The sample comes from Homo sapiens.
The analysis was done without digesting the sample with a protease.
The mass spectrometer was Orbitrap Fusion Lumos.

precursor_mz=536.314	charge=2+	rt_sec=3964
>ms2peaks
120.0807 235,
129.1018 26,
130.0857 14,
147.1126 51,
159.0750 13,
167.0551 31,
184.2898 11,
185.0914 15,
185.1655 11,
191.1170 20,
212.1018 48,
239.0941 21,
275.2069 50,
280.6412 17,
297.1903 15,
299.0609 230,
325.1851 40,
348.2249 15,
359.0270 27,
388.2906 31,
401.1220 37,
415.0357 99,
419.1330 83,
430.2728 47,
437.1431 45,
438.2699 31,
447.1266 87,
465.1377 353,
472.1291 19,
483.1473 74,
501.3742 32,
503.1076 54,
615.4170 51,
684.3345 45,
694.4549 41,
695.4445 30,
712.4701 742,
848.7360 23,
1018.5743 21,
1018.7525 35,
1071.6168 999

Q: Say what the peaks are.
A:
120.08: immonium F
129.10: y1-H2O
130.09: y1-NH3
147.11: y1
185.09: a2
275.21: y2
325.19: int. PNI
348.22: y6-NH3^2
388.29: y3
430.27: y7^2
438.27: int. PNIL
501.37: y4
615.42: y5
684.33: b6
695.44: y6-NH3
712.47: y6
1071.62: p

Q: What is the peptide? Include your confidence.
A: (-17.03)-QTFPNILKK
Confidence: 99%
Alternatives: none in contention

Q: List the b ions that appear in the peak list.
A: b6.

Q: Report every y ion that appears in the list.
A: y1, y2, y3, y4, y5, y6 and y7.